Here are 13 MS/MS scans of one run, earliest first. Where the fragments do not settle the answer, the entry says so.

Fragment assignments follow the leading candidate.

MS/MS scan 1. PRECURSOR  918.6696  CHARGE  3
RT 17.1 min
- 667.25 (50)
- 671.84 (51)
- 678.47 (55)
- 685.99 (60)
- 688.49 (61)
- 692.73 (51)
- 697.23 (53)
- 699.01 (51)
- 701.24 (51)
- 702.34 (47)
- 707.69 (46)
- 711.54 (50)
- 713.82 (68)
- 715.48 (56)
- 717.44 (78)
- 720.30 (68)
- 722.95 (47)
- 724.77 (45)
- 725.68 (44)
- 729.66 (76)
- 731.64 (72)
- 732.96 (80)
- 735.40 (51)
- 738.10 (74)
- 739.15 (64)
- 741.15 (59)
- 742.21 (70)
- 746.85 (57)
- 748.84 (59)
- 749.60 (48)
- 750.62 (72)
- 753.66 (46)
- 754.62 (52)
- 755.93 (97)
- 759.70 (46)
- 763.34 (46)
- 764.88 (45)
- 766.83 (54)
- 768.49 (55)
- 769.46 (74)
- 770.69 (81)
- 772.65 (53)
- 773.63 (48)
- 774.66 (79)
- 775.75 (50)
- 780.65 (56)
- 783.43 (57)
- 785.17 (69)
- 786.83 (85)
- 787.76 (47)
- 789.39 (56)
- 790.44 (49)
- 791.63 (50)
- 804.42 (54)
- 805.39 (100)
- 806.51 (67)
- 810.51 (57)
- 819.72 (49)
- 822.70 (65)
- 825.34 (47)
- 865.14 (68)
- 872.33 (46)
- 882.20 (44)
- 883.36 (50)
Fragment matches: nothing assigned
Best match: not identified

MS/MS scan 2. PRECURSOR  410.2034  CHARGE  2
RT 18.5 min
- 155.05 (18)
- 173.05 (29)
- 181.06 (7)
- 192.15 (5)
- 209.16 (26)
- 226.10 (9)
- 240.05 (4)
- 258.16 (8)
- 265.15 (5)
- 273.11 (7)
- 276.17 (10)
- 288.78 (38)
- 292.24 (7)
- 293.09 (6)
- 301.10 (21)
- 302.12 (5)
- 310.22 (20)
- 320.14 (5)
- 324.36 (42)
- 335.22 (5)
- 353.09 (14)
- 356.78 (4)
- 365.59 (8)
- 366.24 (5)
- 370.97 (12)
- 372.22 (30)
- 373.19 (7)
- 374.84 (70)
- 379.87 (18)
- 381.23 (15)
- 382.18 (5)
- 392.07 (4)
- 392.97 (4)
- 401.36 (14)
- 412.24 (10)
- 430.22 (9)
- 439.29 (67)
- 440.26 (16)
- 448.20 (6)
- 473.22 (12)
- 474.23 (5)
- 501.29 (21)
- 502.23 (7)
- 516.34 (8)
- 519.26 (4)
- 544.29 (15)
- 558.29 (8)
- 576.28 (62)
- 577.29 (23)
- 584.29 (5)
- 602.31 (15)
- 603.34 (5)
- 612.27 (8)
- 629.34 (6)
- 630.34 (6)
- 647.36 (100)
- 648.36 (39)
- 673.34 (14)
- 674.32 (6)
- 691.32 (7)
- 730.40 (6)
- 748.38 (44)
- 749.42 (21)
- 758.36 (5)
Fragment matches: 276.17 y2; 439.29 y3; 576.28 y4; 288.78 y4++; 647.36 y5; 324.36 y5++; 748.38 y6; 374.84 y6++; 173.05 b2; 381.23 b4; 544.29 b5; 673.34 b6; 258.16 y2-H2O; 558.29 y4-H2O; 629.34 y5-H2O; 730.40 y6-H2O; 155.05 b2-H2O; 226.10 b3-H2O; 401.36 precursor-H2O++; 382.18 b4 M+1; 440.26 y3 M+1; 577.29 y4 M+1; 648.36 y5 M+1; 674.32 b6 M+1; 749.42 y6 M+1
Best match: ATAHYEK
ID confidence: 95%
Order taken from the database: none

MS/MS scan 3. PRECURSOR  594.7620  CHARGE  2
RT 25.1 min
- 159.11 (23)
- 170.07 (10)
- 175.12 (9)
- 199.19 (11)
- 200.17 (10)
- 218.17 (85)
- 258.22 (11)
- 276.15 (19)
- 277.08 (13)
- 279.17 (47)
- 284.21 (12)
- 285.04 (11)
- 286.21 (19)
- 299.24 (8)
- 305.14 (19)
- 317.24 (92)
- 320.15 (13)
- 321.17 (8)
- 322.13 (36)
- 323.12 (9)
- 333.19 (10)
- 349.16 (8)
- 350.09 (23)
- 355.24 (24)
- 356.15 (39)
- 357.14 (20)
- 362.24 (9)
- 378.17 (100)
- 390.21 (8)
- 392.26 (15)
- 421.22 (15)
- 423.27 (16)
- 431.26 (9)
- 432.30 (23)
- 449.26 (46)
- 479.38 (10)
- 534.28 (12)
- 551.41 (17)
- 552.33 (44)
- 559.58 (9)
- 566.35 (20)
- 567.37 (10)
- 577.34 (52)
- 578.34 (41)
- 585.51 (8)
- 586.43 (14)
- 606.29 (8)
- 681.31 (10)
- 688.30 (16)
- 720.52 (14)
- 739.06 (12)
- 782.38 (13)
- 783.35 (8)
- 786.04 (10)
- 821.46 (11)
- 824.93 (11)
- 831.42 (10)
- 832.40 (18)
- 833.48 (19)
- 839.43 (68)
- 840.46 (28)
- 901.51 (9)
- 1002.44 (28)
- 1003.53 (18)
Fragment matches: 392.26 y4; 479.38 y5; 566.35 y6; 681.31 y7; 782.38 y8; 839.43 y9; 1002.44 y10; 350.09 b2; 322.13 a2; 783.35 y8 M+1; 840.46 y9 M+1; 1003.53 y10 M+1
Best match: WYGTDSSASSK
ID confidence: 99%
Order taken from the database: A8-K11

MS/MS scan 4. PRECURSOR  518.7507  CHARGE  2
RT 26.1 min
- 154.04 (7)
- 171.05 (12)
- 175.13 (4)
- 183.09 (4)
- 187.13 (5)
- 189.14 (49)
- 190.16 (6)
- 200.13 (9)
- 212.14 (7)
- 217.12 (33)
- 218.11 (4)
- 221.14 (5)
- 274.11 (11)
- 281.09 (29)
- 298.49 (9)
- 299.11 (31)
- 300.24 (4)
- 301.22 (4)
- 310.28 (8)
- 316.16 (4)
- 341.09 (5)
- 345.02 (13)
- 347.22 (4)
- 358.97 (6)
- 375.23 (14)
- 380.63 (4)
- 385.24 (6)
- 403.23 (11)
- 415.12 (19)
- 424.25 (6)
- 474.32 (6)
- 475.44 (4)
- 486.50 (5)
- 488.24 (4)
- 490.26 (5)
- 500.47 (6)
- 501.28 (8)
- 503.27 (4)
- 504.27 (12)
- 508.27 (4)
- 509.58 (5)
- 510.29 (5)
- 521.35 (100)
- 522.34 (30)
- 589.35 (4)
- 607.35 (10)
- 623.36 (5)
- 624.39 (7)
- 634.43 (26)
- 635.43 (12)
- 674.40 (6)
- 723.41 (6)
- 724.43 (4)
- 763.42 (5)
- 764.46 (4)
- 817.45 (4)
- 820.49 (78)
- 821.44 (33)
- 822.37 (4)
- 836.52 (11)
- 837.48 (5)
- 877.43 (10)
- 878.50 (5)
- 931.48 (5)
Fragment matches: 310.28 y2; 424.25 y3; 521.35 y4; 634.43 y5; 763.42 y6; 820.49 y7; 217.12 b2; 274.11 b3; 403.23 b4; 504.27 y4-NH3; 931.48 y8-H2O; 200.13 b2-NH3; 385.24 b4-H2O; 189.14 a2; 375.23 a4; 522.34 y4 M+1; 635.43 y5 M+1; 821.44 y7 M+1
Best match: SEGEIPNYK
ID confidence: 99%
Order taken from the database: S1-E2, Y8-K9

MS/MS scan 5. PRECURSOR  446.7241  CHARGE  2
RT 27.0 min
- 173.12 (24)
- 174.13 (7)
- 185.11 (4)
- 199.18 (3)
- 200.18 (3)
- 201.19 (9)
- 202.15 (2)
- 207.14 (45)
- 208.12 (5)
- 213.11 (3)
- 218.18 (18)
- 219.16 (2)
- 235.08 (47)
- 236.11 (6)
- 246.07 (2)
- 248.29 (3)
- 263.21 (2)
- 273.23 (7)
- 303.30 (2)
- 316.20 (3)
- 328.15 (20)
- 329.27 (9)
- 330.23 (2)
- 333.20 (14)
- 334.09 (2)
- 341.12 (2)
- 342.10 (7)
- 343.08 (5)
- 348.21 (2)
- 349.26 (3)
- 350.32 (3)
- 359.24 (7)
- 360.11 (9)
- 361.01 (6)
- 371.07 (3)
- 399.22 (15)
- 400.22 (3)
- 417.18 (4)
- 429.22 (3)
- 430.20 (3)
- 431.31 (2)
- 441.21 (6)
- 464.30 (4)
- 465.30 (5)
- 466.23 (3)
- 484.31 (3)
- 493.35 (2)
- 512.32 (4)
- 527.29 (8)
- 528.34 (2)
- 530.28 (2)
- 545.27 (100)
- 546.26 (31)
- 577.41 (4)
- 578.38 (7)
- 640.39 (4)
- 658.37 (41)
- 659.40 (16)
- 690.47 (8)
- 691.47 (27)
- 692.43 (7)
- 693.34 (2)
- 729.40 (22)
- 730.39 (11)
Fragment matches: 218.18 y2; 333.20 y3; 545.27 y5; 658.37 y6; 729.40 y7; 235.08 b2; 348.21 b3; 201.19 y2-NH3; 316.20 y3-NH3; 430.20 y4-H2O; 527.29 y5-H2O; 640.39 y6-H2O; 207.14 a2; 546.26 y5 M+1; 659.40 y6 M+1; 730.39 y7 M+1
Best match: YALPDDAK
ID confidence: 80%
Lower-ranked matches: something unlisted (20%)

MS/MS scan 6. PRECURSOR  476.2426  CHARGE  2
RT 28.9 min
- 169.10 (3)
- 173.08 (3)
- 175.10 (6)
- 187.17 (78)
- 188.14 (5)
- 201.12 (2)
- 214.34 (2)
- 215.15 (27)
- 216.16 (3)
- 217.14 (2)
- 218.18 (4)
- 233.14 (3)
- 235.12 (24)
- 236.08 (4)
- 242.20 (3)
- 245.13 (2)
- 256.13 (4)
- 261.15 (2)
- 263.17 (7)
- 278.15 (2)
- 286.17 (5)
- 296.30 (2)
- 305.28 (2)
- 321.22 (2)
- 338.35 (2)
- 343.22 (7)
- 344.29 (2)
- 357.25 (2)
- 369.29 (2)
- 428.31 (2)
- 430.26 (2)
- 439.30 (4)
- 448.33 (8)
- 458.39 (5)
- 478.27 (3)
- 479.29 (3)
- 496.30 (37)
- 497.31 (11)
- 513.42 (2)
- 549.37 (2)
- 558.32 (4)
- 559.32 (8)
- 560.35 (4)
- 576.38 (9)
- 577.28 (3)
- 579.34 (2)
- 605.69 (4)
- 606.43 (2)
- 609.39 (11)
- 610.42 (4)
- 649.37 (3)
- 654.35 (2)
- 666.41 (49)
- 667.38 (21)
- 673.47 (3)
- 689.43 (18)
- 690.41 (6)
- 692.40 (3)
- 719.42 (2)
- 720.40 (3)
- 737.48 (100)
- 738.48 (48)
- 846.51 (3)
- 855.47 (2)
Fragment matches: 609.39 y5; 666.41 y6; 737.48 y7; 215.15 b2; 286.17 b3; 343.22 b4; 458.39 b5; 649.37 y6-NH3; 719.42 y7-H2O; 720.40 y7-NH3; 187.17 a2; 610.42 y5 M+1; 667.38 y6 M+1; 738.48 y7 M+1
Best match: ITAGDFAEK
ID confidence: 55%
Lower-ranked matches: DFLQTEAK (15%); something unlisted (30%)

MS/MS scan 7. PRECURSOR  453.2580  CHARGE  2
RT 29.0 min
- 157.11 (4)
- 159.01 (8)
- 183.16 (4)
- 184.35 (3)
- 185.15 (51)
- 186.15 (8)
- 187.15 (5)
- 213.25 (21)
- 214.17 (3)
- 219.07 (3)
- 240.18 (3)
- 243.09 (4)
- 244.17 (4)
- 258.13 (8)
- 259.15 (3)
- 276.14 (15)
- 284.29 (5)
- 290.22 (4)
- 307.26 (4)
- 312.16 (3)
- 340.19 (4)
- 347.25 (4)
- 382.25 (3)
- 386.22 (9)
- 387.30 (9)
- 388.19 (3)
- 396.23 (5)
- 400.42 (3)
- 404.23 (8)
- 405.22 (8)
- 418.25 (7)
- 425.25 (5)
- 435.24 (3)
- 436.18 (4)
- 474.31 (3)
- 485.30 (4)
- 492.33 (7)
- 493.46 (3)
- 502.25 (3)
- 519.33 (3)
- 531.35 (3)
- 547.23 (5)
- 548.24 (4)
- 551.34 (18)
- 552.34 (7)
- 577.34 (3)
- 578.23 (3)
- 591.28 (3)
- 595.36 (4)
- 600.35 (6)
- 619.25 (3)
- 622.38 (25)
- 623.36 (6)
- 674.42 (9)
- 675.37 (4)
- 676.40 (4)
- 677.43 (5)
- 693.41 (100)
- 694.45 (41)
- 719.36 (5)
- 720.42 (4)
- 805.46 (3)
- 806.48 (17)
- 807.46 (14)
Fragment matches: 276.14 y2; 404.23 y3; 551.34 y4; 622.38 y5; 693.41 y6; 806.48 y7; 213.25 b2; 284.29 b3; 502.25 b5; 386.22 y3-H2O; 185.15 a2; 552.34 y4 M+1; 623.36 y5 M+1; 694.45 y6 M+1
Best match: VLAAFQEK
ID confidence: 98%
Order taken from the database: E7-K8

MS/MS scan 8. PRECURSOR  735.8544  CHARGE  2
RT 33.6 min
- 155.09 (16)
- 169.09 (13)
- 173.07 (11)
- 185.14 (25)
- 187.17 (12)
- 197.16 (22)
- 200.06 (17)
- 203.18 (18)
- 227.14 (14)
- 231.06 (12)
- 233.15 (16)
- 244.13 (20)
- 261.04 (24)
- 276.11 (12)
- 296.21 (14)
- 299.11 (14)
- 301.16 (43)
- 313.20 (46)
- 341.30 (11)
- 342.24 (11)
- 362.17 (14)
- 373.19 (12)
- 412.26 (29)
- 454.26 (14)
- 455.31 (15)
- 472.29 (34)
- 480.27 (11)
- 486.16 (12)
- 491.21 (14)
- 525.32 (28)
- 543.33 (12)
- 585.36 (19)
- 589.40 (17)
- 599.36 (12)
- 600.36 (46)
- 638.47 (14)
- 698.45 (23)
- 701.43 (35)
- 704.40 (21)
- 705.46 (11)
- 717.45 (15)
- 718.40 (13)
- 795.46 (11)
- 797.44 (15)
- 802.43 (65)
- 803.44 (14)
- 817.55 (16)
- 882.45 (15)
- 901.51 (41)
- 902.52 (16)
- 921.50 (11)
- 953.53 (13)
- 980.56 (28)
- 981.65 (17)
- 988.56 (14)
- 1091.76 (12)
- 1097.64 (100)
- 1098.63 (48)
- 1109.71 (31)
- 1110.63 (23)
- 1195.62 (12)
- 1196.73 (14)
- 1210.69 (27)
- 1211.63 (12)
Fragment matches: 276.11 y2; 589.40 y5; 704.40 y6; 817.55 y7; 980.56 y8; 1109.71 y9; 1210.69 y10; 261.04 b2; 362.17 b3; 491.21 b4; 882.45 b7; 1195.62 b10; 472.29 y4-H2O; 233.15 a2; 705.46 y6 M+1; 981.65 y8 M+1; 1110.63 y9 M+1; 1211.63 y10 M+1
Best match: METEYIDVTIEK
ID confidence: 95%
Order taken from the database: M1-E2, V8-I10, E11-K12

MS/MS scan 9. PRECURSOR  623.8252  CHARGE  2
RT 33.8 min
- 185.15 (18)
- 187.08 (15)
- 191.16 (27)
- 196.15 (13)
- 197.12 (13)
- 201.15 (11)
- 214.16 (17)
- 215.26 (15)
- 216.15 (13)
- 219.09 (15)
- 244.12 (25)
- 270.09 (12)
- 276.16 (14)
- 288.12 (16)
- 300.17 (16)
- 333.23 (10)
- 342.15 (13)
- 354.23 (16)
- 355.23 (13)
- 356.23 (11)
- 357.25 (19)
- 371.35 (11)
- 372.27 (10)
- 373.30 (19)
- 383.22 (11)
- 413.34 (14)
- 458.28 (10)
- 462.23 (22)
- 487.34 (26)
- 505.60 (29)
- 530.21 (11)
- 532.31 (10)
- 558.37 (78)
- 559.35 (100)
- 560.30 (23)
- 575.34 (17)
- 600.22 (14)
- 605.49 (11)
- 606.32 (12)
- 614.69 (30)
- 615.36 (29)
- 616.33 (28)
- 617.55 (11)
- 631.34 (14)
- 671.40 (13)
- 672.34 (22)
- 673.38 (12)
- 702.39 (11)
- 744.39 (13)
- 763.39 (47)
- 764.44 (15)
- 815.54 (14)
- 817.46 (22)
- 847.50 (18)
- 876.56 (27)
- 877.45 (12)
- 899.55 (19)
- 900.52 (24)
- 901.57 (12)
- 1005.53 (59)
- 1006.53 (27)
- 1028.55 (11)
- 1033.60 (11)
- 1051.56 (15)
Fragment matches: 276.16 y2; 373.30 y3; 487.34 y4; 616.33 y5; 763.39 y6; 876.56 y7; 1005.53 y8; 371.35 b3; 631.34 b5; 354.23 b3-NH3; 214.16 a2; 614.69 precursor-H2O++; 764.44 y6 M+1; 877.45 y7 M+1; 1006.53 y8 M+1
Best match: QIELFENPTR
ID confidence: 99%
Order taken from the database: Q1-I2, T9-R10

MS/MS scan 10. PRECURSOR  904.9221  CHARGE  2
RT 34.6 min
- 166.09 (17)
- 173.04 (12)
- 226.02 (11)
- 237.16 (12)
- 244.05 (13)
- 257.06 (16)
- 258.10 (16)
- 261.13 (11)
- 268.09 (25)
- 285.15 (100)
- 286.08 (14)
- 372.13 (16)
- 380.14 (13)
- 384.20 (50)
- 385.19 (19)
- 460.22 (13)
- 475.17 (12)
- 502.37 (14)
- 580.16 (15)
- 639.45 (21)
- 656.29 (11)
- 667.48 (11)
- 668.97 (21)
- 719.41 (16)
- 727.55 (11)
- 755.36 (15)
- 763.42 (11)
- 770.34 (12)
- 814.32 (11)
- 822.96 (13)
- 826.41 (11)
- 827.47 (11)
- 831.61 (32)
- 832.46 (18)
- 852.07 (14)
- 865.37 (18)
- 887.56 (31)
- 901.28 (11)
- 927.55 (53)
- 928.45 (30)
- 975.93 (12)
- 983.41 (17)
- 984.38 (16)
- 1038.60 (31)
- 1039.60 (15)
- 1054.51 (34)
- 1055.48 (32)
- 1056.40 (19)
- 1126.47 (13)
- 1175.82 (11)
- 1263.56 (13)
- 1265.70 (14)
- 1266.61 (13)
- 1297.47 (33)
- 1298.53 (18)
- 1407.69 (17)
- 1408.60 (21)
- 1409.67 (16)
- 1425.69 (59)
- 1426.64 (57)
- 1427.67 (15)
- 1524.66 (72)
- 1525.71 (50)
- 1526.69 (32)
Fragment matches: nothing assigned
Best match: unassigned

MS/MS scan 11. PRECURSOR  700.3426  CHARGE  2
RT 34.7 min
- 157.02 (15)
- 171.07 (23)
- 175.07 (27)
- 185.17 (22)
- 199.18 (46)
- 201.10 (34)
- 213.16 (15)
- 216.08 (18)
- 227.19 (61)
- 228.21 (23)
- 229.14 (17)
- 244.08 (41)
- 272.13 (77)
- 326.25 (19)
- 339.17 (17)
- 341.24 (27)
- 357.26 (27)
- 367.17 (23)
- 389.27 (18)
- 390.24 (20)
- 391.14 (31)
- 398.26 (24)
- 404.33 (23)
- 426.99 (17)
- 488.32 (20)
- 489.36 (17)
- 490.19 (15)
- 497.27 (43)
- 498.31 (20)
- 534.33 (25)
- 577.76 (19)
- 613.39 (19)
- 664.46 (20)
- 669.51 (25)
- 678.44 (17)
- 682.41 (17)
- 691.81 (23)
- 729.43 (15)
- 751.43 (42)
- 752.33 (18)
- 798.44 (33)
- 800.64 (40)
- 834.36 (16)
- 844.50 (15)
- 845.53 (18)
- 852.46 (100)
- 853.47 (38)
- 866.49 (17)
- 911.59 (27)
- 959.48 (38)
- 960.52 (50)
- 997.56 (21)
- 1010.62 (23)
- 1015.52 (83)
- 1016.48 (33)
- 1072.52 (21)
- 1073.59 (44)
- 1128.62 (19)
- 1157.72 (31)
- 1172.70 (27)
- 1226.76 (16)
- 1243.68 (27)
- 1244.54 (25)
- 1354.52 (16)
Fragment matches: 404.33 y4; 664.46 y6; 751.43 y7; 852.46 y8; 426.99 y8++; 1015.52 y9; 1128.62 y10; 1243.68 y11; 157.02 b2; 272.13 b3; 244.08 a3; 357.26 a4; 367.17 b4-H2O or y7-H2O++; 752.33 y7 M+1; 853.47 y8 M+1; 1016.48 y9 M+1; 1244.54 y11 M+1
Best match: GVDLYTSMEGSLK
ID confidence: 98%
Order taken from the database: G1-V2, M8-E9, G10-K13

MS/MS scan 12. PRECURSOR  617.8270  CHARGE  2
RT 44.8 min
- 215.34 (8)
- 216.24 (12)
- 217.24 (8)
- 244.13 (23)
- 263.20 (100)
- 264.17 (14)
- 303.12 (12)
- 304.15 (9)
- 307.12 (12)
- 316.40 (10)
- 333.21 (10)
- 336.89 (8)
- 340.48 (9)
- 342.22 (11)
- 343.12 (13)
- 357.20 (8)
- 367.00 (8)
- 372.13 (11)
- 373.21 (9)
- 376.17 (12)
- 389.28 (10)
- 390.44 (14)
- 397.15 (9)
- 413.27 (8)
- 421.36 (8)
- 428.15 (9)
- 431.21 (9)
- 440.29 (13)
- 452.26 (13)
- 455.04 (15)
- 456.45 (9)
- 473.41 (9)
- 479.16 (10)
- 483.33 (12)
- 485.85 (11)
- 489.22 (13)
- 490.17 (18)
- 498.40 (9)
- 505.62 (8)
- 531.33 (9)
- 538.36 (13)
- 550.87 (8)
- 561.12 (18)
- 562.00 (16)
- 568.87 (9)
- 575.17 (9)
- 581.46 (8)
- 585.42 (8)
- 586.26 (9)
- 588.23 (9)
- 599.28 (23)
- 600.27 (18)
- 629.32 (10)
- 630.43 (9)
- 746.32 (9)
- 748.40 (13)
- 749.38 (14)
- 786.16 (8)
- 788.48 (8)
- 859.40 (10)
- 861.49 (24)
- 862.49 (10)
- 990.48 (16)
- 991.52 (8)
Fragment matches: nothing assigned
Best match: no peptide assigned

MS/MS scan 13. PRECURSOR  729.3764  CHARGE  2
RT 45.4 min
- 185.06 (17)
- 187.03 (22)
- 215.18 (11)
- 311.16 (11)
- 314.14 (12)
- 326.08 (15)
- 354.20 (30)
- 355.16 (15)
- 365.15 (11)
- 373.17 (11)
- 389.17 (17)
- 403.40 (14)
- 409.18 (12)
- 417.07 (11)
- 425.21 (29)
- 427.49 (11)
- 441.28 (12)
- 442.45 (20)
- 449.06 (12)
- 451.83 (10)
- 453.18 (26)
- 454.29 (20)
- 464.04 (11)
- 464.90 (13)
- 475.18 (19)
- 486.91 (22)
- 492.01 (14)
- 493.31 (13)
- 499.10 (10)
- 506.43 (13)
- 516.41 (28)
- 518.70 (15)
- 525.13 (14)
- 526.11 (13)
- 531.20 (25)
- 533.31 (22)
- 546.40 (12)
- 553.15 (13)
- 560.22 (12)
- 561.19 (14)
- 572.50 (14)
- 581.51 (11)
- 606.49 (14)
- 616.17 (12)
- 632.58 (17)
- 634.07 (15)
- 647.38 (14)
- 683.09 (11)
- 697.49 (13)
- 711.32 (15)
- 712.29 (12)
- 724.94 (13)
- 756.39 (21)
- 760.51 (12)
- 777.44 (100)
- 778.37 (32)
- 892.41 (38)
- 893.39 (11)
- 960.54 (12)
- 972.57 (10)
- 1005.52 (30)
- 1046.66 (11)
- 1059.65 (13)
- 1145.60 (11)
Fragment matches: 533.31 y4; 777.44 y6; 389.17 y6++; 892.41 y7; 1005.52 y8; 354.20 b3; 453.18 b4; 326.08 a3; 425.21 a4; 893.39 y7 M+1
Best match: (pyro)-QELVIDPFMINR
ID confidence: 70%
Lower-ranked matches: something unlisted (30%)

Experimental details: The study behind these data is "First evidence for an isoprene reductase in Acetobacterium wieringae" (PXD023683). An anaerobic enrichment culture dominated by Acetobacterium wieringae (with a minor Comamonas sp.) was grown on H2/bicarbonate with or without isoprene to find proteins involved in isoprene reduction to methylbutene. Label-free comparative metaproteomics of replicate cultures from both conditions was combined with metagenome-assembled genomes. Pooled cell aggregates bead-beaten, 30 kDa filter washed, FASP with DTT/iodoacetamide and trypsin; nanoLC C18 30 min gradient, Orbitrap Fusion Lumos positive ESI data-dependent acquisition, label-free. Experimental condition: organism: enrichment culture (Acetobacterium wieringae and Comamonas sp.); material: cells; medium: H2/bicarbonate minimal medium; treatment: isoprene; time: 10 days. Protein digestion was performed with trypsin. Tandem mass spectra were obtained on Orbitrap Fusion Lumos by means of HCD fragmentation. Fragment masses are of low resolution, good to about 0.5 m/z.